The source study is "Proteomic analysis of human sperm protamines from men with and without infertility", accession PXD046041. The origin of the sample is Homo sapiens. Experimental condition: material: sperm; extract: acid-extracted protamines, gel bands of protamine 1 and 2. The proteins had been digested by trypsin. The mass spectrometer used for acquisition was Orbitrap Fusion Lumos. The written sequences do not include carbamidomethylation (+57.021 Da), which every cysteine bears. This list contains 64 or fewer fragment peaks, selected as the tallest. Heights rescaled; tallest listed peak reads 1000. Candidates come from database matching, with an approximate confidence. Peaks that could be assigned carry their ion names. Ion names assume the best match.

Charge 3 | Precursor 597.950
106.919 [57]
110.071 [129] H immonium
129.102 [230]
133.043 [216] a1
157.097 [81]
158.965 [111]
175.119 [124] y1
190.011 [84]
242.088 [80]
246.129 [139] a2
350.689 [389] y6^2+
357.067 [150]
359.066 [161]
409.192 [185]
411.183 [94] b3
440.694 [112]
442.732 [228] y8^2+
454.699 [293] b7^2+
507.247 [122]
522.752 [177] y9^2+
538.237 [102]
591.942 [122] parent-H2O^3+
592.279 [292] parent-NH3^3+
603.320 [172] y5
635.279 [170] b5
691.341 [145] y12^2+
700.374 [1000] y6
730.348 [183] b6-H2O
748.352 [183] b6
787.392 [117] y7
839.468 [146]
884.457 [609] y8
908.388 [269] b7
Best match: CLHHSICPSPGNKER
Certainty: 99%
Calculated monoisotopic mass: 1790.8305 Da
Matched intensity: 76%
Bond coverage: 8 of 14
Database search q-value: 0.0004
Organism: Homo sapiens
Order taken from the database: C1-H3, H4-S5, G11-E14